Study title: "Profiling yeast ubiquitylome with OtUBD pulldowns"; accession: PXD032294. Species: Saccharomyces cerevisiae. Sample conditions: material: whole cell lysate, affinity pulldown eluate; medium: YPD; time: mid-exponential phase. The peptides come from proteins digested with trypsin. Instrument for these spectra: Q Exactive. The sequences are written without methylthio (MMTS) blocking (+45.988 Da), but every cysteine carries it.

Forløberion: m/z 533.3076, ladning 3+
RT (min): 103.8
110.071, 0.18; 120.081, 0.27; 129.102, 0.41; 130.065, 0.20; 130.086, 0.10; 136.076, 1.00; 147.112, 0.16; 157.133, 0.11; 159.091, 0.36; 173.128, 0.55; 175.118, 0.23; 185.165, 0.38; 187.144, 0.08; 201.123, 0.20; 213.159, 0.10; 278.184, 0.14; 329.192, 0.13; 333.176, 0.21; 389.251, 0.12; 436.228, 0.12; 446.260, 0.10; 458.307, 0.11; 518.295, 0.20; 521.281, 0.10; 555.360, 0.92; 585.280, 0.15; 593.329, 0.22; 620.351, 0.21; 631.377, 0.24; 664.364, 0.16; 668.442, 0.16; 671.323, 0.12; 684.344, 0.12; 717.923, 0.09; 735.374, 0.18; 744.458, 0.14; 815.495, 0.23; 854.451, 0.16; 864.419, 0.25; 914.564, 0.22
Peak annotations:
| m/z | ion |
|---|---|
| 110.071 | imm. H |
| 129.102 | y1-H2O |
| 130.086 | y1-NH3 |
| 136.076 | imm. Y |
| 147.112 | y1 |
| 389.251 | y3 |
| 518.295 | y4 |
| 585.280 | b5 |
| 631.377 | y5 |
| 684.344 | b6 |
| 717.923 | y13^2 |
| 744.458 | y6 |
| 815.495 | y7 |
| 854.451 | b8 |
| 914.564 | y8 |
What it could be:
  YGLNHVVALIENKK	almost certain
Modifications: none; Chemical formula: C73H120N20O20; Theoretical neutral mass: 1596.8988 Da; Precursor error: +1.4 ppm; Cleavages seen: 9 of 13; Taxon: Saccharomyces cerevisiae; Precursor neutral mass: 1596.901 Da; Order taken from the database: G2-H5, N12-K13